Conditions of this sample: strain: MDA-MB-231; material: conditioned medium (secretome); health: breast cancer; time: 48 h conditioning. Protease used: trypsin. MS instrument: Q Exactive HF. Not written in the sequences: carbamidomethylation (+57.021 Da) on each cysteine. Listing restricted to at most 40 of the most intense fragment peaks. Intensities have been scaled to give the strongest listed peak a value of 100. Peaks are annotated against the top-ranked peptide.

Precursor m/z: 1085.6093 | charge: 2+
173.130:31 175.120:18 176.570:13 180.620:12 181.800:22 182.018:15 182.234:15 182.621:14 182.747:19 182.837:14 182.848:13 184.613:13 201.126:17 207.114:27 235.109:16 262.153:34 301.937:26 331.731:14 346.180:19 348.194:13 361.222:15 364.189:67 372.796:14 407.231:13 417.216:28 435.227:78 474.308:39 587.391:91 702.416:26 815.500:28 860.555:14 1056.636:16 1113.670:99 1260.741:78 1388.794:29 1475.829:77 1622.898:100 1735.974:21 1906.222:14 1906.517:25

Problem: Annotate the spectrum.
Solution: 175.12: y1, 262.15: y2, 361.22: y3, 474.31: y4, 587.39: y5, 702.42: y6, 815.50: y7, 1056.64: y9, 1113.67: y10, 1260.74: y11, 1388.79: y12, 1475.83: y13, 1622.90: y14, 1735.97: y15, 201.13: b2, 364.19: b3, 435.23: b4, 346.18: b3-H2O, 417.22: b4-H2O, 173.13: a2, 407.23: a4, 207.11: internal YA-CO, 235.11: internal YA, 348.19: internal LYA

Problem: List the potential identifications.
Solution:
1) SLYAIFSQFGQILDILVSR (confidence 99%)

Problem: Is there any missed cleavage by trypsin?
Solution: No site was missed.